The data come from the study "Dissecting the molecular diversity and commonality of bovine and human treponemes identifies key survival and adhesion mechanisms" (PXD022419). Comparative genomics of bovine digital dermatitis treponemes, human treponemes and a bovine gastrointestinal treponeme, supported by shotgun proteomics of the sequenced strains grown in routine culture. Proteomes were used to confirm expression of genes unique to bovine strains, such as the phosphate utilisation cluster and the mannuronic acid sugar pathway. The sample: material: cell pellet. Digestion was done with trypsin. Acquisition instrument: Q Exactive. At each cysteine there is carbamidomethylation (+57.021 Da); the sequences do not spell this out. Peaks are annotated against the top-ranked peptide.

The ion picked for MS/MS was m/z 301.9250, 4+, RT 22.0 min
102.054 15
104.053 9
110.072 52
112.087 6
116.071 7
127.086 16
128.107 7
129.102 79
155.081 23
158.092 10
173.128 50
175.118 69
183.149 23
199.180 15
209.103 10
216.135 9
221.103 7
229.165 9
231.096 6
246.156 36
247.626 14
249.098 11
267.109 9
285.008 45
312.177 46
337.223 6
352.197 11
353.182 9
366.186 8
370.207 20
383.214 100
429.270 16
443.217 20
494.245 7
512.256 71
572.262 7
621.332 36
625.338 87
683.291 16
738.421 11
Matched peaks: 383.21 is y3+, 625.34 is y5+, 512.26 is y4+, 175.12 is y1+, 110.07 is Imm-H, 246.16 is y2+, 155.08 is internal PG, 370.21 is b4+, 127.09 is internal PG-CO, 102.05 is Imm-E, 247.63 is y4-H2O++, 352.20 is b4-H2O+, 249.10 is internal EH-H2O, 738.42 is y6+, 158.09 is y1-NH3+, 209.10 is internal HA, 267.11 is internal EH, 353.18 is b4-NH3+, 216.14 is b2+, 366.19 is y3-NH3+, 494.25 is y4-H2O+, 112.09 is Imm-R-NH3
Putative peptide: SKPGPILEHAR (almost certain, 98%)
Calculated monoisotopic mass: 1203.6724 Da; Intensity explained: 60%; Bond coverage: 8 of 10; Observed mass: 1203.671 Da; Order not fixed by the main ion series: S1-K2, P3-G4